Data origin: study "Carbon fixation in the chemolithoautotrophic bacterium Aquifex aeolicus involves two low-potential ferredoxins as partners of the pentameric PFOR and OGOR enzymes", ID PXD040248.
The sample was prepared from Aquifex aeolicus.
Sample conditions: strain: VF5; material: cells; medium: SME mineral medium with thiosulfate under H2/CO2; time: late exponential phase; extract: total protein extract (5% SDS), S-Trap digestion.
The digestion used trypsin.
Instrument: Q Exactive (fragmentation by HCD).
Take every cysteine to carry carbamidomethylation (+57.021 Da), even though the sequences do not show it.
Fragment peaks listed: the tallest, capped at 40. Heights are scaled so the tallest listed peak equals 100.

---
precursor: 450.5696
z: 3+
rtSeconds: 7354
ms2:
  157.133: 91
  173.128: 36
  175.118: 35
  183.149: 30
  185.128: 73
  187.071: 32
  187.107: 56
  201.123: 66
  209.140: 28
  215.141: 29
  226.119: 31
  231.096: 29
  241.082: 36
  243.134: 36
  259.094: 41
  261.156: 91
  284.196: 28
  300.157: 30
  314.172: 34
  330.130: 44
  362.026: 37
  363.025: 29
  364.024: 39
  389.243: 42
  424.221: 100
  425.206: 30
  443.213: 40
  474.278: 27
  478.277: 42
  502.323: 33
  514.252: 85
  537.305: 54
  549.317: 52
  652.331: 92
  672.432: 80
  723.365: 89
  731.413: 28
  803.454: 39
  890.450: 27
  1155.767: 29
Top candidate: ALEEAIADLYNK (confidence 0.99)
Modifications: none; Elemental formula: C60H96N14O21; Explained intensity: 56%; Backbone bonds with an ion: 9 of 11; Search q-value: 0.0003; Protein: Putative prefoldin subunit alpha (aq_759, O66961); Protein positions: 120-131; Taxon: Aquifex aeolicus; Precursor neutral mass: 1348.687 Da; Stretches of unproven order: A1-L2, N11-K12
Peak labels:
- y2, 261.16
- y3, 424.22
- y4, 537.31
- y5, 652.33
- y6, 723.37
- b2, 185.13
- b3, 314.17
- b4, 443.21
- b5, 514.25
- b4-H2O, 425.21
- a2, 157.13
- internal AD, 187.07
- internal LE-CO, 215.14
- internal EE-CO, 231.10
- internal EE-H2O, 241.08
- internal LE, 243.13
- internal EE, 259.09
- internal IAD, 300.16
- internal EEA, 330.13